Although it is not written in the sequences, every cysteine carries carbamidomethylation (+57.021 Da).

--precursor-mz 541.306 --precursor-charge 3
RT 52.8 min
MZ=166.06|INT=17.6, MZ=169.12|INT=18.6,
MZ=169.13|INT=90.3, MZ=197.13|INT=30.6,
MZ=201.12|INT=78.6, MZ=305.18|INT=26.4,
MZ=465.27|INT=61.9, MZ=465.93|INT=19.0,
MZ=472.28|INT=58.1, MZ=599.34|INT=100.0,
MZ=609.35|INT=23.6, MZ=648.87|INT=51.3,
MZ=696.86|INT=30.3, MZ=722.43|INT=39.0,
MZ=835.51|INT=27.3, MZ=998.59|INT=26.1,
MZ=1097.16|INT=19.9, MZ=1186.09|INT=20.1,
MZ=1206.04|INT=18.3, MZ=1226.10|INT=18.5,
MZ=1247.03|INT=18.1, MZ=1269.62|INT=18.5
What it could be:
#1 DLPVGAAYLLHPSLR, probability 99%
PTMs: none; Monoisotopic mass: 1620.8988 Da; Share of listed intensity explained: 72%; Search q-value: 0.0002; Taxon: Caenorhabditis elegans; Precursor neutral mass: 1620.896 Da; Residues whose order the peaks leave open: D1-L2, G5-Y8, P12-R15
Peak annotations: 169.13 int(PV-CO), 197.13 int(PV), 201.12 a2, 305.18 y5(2+), 465.27 y13(3+), 472.28 y4, 599.34 y11(2+), 609.35 y5, 648.87 y12(2+), 722.43 y6, 835.51 y7

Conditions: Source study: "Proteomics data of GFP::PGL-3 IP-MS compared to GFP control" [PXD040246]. This sample is of Caenorhabditis elegans origin. Immunoprecipitation-mass spectrometry was used to identify protein components of PGL granules in heat-stressed Caenorhabditis elegans embryos. GFP::PGL-3 was pulled down with GFP-Trap beads from extracts of embryos grown at 26 °C and compared with a GFP-only control pull-down. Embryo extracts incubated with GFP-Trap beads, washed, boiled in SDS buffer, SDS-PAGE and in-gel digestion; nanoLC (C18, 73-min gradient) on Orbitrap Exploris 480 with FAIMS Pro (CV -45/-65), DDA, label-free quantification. Digestion of the proteins employed trypsin. Acquisition details: instrument Orbitrap Exploris 480, fragmentation HCD.